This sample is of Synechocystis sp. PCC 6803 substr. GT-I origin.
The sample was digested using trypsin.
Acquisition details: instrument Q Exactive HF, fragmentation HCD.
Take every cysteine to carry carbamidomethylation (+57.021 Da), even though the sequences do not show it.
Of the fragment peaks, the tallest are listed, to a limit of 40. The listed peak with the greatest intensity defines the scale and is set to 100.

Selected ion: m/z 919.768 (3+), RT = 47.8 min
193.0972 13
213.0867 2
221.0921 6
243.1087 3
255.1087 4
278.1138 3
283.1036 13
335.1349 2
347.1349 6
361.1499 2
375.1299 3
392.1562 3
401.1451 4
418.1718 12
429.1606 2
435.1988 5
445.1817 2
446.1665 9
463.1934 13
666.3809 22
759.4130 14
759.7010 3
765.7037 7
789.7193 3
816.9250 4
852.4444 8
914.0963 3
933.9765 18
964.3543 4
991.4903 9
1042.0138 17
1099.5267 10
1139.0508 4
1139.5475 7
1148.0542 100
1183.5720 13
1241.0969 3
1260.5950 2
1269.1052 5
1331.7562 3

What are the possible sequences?
GYGNAPDTDYADADLRQQAFQALTR, 0.99

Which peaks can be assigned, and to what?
{"193.0972": "a(2)", "213.0867": "int(PD)", "221.0921": "b(2)", "243.1087": "int(GNA)", "278.1138": "b(3)", "335.1349": "int(YGN)", "375.1299": "b(4)-NH3", "392.1562": "b(4)", "429.1606": "int(PDTD)", "435.1988": "a(5)", "445.1817": "b(5)-H2O", "446.1665": "b(5)-NH3", "463.1934": "b(5)", "666.3809": "y(11)++", "759.4130": "y(13)++", "816.9250": "y(14)++", "852.4444": "y(15)++", "914.0963": "precursor-NH3+++", "933.9765": "y(16)++", "991.4903": "y(17)++", "1042.0138": "y(18)++", "1099.5267": "y(19)++", "1139.0508": "y(20)-H2O++", "1139.5475": "y(20)-NH3++", "1148.0542": "y(20)++", "1183.5720": "y(21)++", "1260.5950": "y(23)-NH3++", "1269.1052": "y(23)++", "1331.7562": "y(11)"}

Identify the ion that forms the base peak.
The ion y(20)++ gives the peak at m/z 1148.0542; it corresponds to the last 20 residues (PDTDYADADLRQQAFQALTR), charge 2+.

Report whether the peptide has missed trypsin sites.
Yes; the enzyme missed 1, after R16.

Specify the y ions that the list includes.
y11, y13, y14, y15, y16, y17, y18, y19, y20, y21 and y23.

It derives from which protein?
L-glutamate gamma-semialdehyde dehydrogenase (putA, P74275), residues 468 to 492.